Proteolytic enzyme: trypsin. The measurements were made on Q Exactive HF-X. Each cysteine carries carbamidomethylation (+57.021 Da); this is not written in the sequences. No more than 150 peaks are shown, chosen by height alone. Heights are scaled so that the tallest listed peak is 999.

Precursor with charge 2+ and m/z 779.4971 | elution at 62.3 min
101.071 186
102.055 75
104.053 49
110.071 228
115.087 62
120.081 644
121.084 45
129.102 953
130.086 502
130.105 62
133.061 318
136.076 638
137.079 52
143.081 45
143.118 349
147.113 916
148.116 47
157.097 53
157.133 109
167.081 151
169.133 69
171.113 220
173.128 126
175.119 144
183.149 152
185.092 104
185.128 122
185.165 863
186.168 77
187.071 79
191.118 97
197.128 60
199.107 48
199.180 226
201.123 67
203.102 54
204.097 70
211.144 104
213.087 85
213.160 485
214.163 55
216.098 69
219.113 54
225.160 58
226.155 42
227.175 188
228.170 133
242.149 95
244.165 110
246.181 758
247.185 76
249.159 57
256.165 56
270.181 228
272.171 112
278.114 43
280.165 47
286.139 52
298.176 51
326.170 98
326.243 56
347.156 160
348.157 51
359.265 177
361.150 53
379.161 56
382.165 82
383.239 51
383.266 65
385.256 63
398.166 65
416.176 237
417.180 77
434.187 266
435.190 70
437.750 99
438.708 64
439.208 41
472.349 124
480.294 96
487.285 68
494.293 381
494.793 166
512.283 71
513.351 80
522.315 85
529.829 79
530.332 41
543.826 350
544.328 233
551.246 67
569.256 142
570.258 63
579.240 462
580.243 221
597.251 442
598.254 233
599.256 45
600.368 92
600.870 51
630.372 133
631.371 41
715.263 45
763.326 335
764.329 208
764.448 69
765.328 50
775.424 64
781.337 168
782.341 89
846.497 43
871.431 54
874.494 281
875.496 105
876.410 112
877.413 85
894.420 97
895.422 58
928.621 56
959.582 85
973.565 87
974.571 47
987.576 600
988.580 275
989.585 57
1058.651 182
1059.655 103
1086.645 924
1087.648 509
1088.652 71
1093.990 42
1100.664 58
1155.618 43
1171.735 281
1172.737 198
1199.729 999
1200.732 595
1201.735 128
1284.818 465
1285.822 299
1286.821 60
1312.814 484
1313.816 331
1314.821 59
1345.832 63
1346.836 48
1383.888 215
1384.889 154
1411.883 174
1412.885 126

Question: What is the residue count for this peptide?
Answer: It has 13 residues.

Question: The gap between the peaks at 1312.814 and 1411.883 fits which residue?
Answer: The difference is 99.069, which corresponds to valine (V), residue mass 99.068.

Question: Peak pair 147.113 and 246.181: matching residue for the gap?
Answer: Delta = 99.068; match: valine (V) (residue mass 99.068).

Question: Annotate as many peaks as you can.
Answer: 147.113 (y(1)); 246.181 (y(2)); 359.265 (y(3)); 472.349 (y(4)); 928.621 (y(8)); 1345.832 (y(11)); 213.160 (b(2)); 630.372 (b(5)); 874.494 (b(7)); 437.750 (b(7)²⁺); 987.576 (b(8)); 494.293 (b(8)²⁺); 1086.645 (b(9)); 543.826 (b(9)²⁺); 1199.729 (b(10)); 600.368 (b(10)²⁺); 1312.814 (b(11)); 1411.883 (b(12)); 129.102 (y(1)-H2O); 130.086 (y(1)-NH3); 228.170 (y(2)-H2O); 185.165 (a(2)); 846.497 (a(7)); 959.582 (a(8)); 1058.651 (a(9)); 1171.735 (a(10)); 1284.818 (a(11)); 1383.888 (a(12)); 199.180 (int(LI-CO)); 227.175 (int(LI)); 326.243 (int(LVL)); 120.081 (Imm-F); 121.084 (Imm-F isotope); 130.105 (y(1)-H2O isotope); 148.116 (y(1) isotope); 186.168 (a(2) isotope); 214.163 (b(2) isotope); 247.185 (y(2) isotope); 494.793 (b(8)²⁺ isotope); 544.328 (b(9)²⁺ isotope); 600.870 (b(10)²⁺ isotope); 631.371 (b(5) isotope); 875.496 (b(7) isotope); 988.580 (b(8) isotope); 989.585 (b(8) 2nd isotope); 1059.655 (a(9) isotope); 1087.648 (b(9) isotope); 1088.652 (b(9) 2nd isotope); 1172.737 (a(10) isotope); 1200.732 (b(10) isotope); 1201.735 (b(10) 2nd isotope); 1285.822 (a(11) isotope); 1286.821 (a(11) 2nd isotope); 1313.816 (b(11) isotope); 1314.821 (b(11) 2nd isotope); 1346.836 (y(11) isotope); 1384.889 (a(12) isotope); 1412.885 (b(12) isotope)

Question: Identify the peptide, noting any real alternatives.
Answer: IVFNRPFLVLIVK [confident, 99%]

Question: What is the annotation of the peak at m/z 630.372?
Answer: m/z 630.372 is due to b(5), that is, the first 5 residues (IVFNR), charge 1+.